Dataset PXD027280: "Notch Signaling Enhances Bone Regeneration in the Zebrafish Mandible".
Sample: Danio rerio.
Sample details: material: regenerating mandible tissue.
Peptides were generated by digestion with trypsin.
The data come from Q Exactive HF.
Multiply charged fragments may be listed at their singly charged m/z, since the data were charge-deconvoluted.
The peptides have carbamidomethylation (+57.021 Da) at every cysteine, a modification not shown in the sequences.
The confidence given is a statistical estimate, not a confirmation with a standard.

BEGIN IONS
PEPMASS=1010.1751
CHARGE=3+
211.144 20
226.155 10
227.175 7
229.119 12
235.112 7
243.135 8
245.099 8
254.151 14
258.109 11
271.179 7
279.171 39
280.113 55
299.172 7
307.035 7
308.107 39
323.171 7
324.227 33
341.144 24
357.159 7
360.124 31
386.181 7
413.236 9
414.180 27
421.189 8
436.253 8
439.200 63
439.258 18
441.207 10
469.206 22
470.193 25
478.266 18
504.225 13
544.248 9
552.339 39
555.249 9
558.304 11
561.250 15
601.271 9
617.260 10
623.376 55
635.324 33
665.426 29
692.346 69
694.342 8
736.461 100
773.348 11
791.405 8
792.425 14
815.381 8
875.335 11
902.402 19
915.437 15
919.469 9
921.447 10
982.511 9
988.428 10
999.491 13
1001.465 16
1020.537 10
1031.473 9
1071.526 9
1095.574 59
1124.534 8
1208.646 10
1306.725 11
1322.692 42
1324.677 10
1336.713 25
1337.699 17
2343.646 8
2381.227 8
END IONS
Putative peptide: LPIIDIAPM(+15.99)DIGAPDQEFGVEVGPVCFL
Match probability: 90%
Chemical formula: C138H214N30O42S2
Precursor error: +2.0 ppm
Cleavages seen: 13 of 27
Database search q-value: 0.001
Organism: Danio rerio
Observed mass: 3027.503 Da
Ion assignments: 279.171: y2, 439.200: y3, 635.324: y5, 692.346: y6, 791.405: y7, 211.144: b2, 324.227: b3, 552.339: b5, 665.426: b6, 736.461: b7, 1095.574: b10, 1208.646: b11, 1336.713: b13, 421.189: y3-18, 254.151: int. VGP, 341.144: int. PDQ, 357.159: int. PVC, 360.124: int. PM(+15.99)D, 413.236: int. IDIA, 414.180: int. GPVC, 439.258: int. PIID, 504.225: int. PVCF, 617.260: int. PDQEF, 623.376: int. PIIDIA